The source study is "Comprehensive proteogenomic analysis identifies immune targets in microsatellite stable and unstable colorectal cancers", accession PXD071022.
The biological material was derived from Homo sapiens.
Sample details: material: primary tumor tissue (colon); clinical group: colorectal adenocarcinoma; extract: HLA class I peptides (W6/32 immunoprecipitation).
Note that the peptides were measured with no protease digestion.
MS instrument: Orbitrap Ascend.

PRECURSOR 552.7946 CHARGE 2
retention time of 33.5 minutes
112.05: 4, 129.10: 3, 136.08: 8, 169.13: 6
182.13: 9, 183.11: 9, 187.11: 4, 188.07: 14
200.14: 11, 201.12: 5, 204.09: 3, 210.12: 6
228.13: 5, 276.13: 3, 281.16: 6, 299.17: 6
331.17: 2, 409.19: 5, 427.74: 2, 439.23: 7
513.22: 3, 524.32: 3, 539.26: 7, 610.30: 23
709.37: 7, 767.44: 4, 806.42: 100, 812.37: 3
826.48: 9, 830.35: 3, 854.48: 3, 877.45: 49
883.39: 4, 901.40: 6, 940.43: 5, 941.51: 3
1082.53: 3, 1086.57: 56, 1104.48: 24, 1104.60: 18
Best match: QVAPVANSYR
Estimated probability: 0.99
Modifications: none
Chemical formula: C48H77N15O15
Theoretical neutral mass: 1103.5724 Da
Precursor error: +2.1 ppm
Intensity explained: 53%
Bonds covered: 5 of 9
Neutral mass: 1103.575 Da
Residues whose order the peaks leave open: Q1-V2, N7-R10
Annotation:
* 136.08 = immonium Y
* 200.14 = a2+
* 210.12 = b2-H2O+
* 228.13 = b2+
* 281.16 = b3-H2O+
* 299.17 = b3+
* 439.23 = y8++
* 539.26 = y4+
* 610.30 = y5+
* 709.37 = y6+
* 806.42 = y7+
* 877.45 = y8+